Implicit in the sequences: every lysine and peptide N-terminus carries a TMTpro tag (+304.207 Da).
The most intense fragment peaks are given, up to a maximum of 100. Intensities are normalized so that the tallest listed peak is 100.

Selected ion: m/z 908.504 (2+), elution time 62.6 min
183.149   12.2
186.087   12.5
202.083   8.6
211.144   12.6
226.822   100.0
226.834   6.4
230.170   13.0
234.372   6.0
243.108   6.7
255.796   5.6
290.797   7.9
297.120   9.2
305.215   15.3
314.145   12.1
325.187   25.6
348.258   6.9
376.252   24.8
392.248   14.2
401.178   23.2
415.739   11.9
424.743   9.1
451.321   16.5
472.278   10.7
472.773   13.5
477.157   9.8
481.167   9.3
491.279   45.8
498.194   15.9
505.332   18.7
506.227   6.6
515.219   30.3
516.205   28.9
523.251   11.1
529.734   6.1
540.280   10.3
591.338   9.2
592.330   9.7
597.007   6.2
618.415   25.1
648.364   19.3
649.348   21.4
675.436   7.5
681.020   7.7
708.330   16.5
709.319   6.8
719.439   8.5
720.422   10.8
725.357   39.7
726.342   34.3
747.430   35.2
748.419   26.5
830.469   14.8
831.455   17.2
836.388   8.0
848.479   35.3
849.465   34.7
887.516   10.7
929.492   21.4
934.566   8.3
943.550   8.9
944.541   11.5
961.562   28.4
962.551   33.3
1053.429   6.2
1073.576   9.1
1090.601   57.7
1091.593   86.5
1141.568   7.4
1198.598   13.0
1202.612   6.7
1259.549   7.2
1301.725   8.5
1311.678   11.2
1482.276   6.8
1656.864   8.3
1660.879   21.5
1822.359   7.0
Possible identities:
1. SLIGPDGEQ(deam)YK [90%]
Mods: deamidation on Q9
Monoisotopic mass: 1814.9911 Da
Bond coverage: 9 of 10
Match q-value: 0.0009
Residues the ladder does not order: P5-D6
Ions assigned:
* 305.215 = intact tag
* 392.248 = b1
* 451.321 = y1
* 505.332 = b2
* 618.415 = b3
* 675.436 = b4
* 887.516 = b6
* 929.492 = y5
* 944.541 = b7
* 1073.576 = b8
* 1141.568 = y7
* 1198.598 = y8
* 1202.612 = b9
* 1311.678 = y9

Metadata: Enzyme used for proteolysis: trypsin. Instrument | Orbitrap Fusion Lumos.